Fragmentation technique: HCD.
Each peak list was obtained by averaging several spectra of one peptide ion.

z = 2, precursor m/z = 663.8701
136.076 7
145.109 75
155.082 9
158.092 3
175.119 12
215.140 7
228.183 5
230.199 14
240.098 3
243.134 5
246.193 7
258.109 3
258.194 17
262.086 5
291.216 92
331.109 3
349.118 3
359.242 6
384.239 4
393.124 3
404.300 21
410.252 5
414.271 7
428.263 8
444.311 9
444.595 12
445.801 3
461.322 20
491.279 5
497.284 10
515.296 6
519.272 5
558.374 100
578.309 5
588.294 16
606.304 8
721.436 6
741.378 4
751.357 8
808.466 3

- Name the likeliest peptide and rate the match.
  (itraq4)-LTC(cam)SYPGIK(itraq4)
Confidence: 0.99

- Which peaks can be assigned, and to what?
  y1 291.216, y2 404.300, y3 461.322, y4 558.374, y5 721.436, y6 808.466, b1 258.194, b2 359.242, b3 519.272, b4 606.304, b4-H2O 588.294, b5-H2O 751.357, a1 230.199, a3 491.279, a4 578.309, PG internal 155.082, TC(cam) internal 262.086, TC(cam)S-H2O internal 331.109, TC(cam)S internal 349.118, imm(Y) 136.076, tag ion 145.109

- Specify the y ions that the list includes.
  y1, y2, y3, y4, y5 and y6.